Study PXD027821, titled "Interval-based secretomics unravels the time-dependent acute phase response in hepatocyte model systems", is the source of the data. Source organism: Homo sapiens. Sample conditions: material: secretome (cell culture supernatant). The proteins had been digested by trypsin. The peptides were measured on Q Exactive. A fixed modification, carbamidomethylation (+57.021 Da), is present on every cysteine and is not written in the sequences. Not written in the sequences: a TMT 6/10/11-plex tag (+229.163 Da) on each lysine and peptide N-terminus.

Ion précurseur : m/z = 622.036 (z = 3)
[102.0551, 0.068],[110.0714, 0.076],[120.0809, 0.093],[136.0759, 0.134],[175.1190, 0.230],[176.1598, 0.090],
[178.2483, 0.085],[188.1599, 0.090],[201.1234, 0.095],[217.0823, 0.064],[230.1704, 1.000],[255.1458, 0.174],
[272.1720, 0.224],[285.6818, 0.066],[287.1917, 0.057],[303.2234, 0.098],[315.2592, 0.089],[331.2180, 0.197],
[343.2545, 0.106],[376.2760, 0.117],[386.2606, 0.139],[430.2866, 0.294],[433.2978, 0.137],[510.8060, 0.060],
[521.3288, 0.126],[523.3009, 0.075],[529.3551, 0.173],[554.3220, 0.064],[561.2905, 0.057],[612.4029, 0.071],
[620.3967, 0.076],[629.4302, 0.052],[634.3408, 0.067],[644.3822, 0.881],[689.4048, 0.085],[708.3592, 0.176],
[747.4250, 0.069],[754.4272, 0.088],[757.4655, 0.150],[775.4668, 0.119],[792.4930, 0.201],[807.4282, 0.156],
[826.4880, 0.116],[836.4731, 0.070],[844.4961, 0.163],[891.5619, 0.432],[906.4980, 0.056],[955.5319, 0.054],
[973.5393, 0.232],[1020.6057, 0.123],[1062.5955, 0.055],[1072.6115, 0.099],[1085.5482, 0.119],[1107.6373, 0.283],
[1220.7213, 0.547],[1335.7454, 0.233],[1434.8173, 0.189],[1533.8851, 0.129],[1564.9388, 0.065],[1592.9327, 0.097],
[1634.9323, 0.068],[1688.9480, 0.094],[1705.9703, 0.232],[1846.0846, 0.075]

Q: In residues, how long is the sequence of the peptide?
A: Number of residues: 12.

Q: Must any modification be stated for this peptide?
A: No, there is none to report.

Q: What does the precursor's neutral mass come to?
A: The calculation (m/z − 1.00728) × 3 returns 1863.086 Da.

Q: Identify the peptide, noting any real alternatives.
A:
1) TVVDLSEVYKPR	very high

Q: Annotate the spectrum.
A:
mz,ion
175.12,y1
272.17,y2
629.43,y3
792.49,y4
891.56,y5
1020.61,y6
510.81,y6²⁺
1107.64,y7
554.32,y7²⁺
1220.72,y8
1335.75,y9
1434.82,y10
1533.89,y11
331.22,b1
430.29,b2
529.36,b3
644.38,b4
757.47,b5
844.50,b6
973.54,b7
1072.61,b8
1592.93,b10
255.15,y2-NH3
612.40,y3-NH3
775.47,y4-NH3
826.49,b6-H2O
955.53,b7-H2O
303.22,a1
1564.94,a10
201.12,internal LS
217.08,internal SE
521.33,internal YK
620.40,internal VYK
102.06,imm E
136.08,imm Y
230.17,tag ion

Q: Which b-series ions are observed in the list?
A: b1, b2, b3, b4, b5, b6, b7, b8 and b10.

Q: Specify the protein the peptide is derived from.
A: Coiled-coil domain-containing protein 93 (CCDC93, Q567U6), residues 168 to 179.

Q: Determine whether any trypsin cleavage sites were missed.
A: None.

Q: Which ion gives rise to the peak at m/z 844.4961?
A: Peak m/z 844.4961 -> b6: the first 6 residues (TVVDLS), charge 1+.